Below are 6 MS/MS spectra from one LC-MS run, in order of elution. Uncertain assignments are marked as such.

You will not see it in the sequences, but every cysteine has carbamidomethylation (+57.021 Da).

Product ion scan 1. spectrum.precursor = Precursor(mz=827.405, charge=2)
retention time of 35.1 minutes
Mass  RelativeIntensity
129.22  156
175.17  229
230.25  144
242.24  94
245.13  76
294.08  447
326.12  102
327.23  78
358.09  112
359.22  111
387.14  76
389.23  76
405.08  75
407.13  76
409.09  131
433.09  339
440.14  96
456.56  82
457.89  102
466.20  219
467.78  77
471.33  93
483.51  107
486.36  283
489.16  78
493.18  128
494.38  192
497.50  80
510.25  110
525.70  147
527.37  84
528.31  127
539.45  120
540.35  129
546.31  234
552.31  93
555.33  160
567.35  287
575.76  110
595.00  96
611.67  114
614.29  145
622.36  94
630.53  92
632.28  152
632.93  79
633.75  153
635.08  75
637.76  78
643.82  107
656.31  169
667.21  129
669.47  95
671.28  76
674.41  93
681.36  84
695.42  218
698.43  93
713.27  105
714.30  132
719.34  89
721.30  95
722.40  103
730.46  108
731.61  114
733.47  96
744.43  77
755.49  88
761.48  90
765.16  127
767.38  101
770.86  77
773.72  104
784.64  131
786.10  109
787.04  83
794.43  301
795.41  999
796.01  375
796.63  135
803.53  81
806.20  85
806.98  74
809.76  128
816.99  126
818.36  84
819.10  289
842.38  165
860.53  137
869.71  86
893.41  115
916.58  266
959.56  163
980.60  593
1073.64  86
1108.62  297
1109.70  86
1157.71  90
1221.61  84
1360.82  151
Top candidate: TSDELKSVVQTGDM(+15.99)K [0.99]
Assigned peaks:
m/z 129.22: y1-H2O
m/z 294.08: y2
m/z 405.08: a4
m/z 409.09: y3
m/z 433.09: b4
m/z 466.20: y4
m/z 528.31: b5-H2O
m/z 546.31: b5
m/z 567.35: y5
m/z 611.67: y11++
m/z 656.31: b6-H2O
m/z 674.41: b6
m/z 695.42: y6
m/z 733.47: y13++ or a7
m/z 744.43: b7-NH3
m/z 761.48: b7
m/z 794.43: y7
m/z 818.36: precursor-H2O++
m/z 842.38: b8-H2O
m/z 860.53: b8
m/z 893.41: y8
m/z 959.56: b9
m/z 980.60: y9
m/z 1108.62: y10
m/z 1109.70: y10 M+1
m/z 1221.61: y11
m/z 1360.82: b13

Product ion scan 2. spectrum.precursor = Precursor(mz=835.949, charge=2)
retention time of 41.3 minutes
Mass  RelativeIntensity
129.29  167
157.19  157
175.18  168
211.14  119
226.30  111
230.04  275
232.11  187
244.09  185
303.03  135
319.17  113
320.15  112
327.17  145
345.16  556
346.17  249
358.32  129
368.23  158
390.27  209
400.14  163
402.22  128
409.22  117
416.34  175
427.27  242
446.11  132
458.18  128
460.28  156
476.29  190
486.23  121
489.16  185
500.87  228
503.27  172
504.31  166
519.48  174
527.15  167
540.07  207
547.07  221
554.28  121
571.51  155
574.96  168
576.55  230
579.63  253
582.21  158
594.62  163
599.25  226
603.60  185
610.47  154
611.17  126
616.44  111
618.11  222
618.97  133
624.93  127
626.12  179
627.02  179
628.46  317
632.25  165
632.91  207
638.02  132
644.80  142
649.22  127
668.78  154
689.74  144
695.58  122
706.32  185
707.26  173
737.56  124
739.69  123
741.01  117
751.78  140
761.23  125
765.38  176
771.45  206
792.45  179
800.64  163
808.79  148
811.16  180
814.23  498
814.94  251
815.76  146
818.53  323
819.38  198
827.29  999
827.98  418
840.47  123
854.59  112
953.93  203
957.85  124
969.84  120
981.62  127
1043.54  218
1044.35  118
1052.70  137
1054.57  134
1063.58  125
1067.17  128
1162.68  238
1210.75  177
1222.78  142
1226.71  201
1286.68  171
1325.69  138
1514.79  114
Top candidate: RYEVAPTPEATAPLR [0.60]; or anything else [0.40]
Assigned peaks:
m/z 157.19: y1-H2O
m/z 175.18: y1
m/z 303.03: b2-NH3
m/z 368.23: y3-NH3
m/z 628.46: y6
m/z 827.29: precursor-H2O++
m/z 854.59: y8
m/z 1043.54: b9
m/z 1044.35: b9 M+1
m/z 1052.70: y10
m/z 1222.78: y12
m/z 1286.68: b12
m/z 1514.79: y14

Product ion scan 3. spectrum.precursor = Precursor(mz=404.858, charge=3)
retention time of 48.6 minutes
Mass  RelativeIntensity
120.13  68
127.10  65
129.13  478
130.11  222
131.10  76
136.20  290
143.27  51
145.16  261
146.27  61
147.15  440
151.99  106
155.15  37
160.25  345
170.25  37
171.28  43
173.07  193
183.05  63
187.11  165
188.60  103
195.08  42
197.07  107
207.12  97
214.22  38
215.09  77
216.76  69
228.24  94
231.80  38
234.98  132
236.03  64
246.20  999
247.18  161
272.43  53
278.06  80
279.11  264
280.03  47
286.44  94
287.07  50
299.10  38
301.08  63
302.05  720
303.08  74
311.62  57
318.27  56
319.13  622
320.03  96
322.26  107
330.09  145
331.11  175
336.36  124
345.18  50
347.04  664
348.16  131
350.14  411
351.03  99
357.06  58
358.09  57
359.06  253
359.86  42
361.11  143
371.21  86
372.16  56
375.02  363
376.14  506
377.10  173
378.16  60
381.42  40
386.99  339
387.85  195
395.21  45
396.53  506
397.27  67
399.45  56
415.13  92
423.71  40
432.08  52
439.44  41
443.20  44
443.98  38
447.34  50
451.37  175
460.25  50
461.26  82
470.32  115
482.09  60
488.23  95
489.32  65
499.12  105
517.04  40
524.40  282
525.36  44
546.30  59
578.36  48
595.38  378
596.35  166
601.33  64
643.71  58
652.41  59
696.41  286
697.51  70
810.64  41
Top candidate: unknown

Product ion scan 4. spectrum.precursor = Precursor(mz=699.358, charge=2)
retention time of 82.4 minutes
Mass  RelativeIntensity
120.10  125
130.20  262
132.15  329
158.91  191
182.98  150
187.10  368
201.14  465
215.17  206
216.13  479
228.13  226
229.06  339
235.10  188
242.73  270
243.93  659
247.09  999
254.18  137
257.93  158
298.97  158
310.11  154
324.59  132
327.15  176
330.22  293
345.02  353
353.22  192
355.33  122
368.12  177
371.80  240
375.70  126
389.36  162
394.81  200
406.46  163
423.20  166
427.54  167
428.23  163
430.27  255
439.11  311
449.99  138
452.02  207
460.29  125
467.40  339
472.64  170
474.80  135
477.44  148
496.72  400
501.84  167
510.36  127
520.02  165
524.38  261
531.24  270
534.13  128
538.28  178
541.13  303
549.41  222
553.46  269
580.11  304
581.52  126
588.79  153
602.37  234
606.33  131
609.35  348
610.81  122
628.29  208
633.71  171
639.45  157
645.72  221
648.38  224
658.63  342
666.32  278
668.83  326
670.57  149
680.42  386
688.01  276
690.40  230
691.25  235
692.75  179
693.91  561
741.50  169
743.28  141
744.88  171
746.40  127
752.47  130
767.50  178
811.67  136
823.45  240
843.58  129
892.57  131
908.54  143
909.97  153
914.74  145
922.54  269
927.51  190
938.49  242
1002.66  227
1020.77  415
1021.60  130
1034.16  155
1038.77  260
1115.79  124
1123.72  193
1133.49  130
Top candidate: GWTVAHDGLTLDL [0.55]; or anything else [0.45]
Assigned peaks:
m/z 132.15: y1
m/z 158.91: immonium W
m/z 216.13: a2
m/z 243.93: b2
m/z 247.09: y2
m/z 327.15: b3-H2O
m/z 345.02: b3
m/z 690.40: precursor-H2O++
m/z 746.40: y7
m/z 1133.49: b11-H2O

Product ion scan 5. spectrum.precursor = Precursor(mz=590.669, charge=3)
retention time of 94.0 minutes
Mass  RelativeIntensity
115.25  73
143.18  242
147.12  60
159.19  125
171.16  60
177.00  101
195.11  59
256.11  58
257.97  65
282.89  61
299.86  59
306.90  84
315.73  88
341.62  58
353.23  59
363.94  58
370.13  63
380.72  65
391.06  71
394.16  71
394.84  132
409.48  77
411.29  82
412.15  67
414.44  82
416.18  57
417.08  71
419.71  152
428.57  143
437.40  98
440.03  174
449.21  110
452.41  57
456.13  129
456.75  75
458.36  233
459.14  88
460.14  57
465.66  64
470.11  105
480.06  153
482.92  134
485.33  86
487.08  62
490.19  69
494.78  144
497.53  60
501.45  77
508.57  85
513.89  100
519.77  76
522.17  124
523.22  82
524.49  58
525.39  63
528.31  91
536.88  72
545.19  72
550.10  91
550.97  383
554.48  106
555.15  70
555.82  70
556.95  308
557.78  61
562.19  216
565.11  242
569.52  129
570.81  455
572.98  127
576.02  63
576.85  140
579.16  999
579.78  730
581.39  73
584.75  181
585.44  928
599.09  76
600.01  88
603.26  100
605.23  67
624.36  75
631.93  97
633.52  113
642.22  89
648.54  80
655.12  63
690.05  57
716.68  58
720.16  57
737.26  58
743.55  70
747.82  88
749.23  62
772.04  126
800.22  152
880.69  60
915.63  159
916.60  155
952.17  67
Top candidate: no peptide assigned

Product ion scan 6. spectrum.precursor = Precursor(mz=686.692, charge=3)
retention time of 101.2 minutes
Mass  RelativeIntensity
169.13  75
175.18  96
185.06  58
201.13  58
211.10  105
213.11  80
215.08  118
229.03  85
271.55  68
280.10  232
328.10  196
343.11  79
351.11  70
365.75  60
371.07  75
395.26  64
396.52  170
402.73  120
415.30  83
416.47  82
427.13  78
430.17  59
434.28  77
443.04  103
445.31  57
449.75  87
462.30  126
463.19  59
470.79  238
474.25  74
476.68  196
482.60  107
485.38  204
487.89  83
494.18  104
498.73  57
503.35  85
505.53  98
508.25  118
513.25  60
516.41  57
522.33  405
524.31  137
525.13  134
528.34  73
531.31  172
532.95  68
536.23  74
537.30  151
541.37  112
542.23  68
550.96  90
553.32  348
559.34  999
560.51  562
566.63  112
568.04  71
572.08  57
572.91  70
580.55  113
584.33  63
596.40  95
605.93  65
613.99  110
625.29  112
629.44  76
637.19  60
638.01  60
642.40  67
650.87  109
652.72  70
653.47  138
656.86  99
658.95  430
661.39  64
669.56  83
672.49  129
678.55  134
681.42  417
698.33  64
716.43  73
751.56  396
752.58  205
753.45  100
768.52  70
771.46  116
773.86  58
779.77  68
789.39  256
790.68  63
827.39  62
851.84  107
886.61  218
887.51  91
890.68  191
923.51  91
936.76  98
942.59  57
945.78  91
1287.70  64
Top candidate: MTLEALGPEMVDLVPSVTR [0.90]
Assigned peaks:
m/z 175.18: y1
m/z 215.08: b2-H2O
m/z 328.10: b3-H2O
m/z 445.31: y4-NH3
m/z 462.30: y4
m/z 537.30: b10++
m/z 541.37: y5-H2O
m/z 559.34: y5
m/z 698.33: b7-H2O
m/z 716.43: b7
m/z 771.46: y7
m/z 886.61: y8
m/z 887.51: y8 M+1
m/z 1287.70: b12

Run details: The biological source of the sample is Methylorubrum extorquens PA1. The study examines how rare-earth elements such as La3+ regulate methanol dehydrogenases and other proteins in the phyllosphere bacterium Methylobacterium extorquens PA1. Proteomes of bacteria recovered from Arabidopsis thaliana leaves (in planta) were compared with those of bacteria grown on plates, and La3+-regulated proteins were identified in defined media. Conditions of this sample: strain: PA1; material: bacterial cells; setting: in planta (Arabidopsis thaliana phyllosphere). For digestion, trypsin was used. Instrument: Orbitrap Fusion; fragmentation: HCD. MS2 resolution: low (0.5 m/z tolerance).